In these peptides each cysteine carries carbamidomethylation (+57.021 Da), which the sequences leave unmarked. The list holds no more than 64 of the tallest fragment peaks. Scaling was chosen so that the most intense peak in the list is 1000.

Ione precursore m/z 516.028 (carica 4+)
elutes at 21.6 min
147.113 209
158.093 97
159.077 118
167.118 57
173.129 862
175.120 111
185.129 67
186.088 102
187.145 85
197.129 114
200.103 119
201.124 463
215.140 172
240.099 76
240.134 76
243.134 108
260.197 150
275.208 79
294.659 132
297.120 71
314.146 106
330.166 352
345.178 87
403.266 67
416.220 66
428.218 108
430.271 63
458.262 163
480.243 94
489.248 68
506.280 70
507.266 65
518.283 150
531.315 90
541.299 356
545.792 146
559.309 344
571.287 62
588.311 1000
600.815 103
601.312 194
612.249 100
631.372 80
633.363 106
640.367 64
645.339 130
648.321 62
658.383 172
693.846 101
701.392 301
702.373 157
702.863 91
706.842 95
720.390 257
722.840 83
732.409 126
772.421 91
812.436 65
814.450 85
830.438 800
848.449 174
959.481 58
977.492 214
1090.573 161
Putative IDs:
1. KSEITVNAQLEQSTEQKK (prob. 99%)
PTMs: none
Molecular formula: C86H149N25O33
Matched intensity: 65%
Bond coverage: 13 of 17
Precursor neutral mass: 2060.083 Da
Peak labels: {"y1": 147.113, "int. NA-CO": 158.093, "int. TV-CO": 173.129, "int. NA": 186.088, "int. IT-CO": 187.145, "int. IT-H2O": 197.129, "int. AQ": 200.103, "int. TV": 201.124, "int. IT": 215.140, "int. EI": 243.134, "y2": 275.208, "int. NAQ": 314.146, "int. SEI": 330.166, "b3": 345.178, "y3": 403.266, "b4": 458.262, "y8-H2O^2": 480.243, "y8^2": 489.248, "a5": 531.315, "b5-H2O": 541.299, "y9^2": 545.792, "b5": 559.309, "y10-H2O^2": 600.815, "y10-NH3^2": 601.312, "y5": 633.363, "b6-H2O": 640.367, "y11^2": 645.339, "b6": 658.383, "y12-NH3^2": 693.846, "y6": 720.390, "b7": 772.421, "y7-H2O": 830.438, "y7": 848.449, "y8-H2O": 959.481, "y8": 977.492, "y9": 1090.573}

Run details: The sample was digested using trypsin. The fragments were produced by HCD.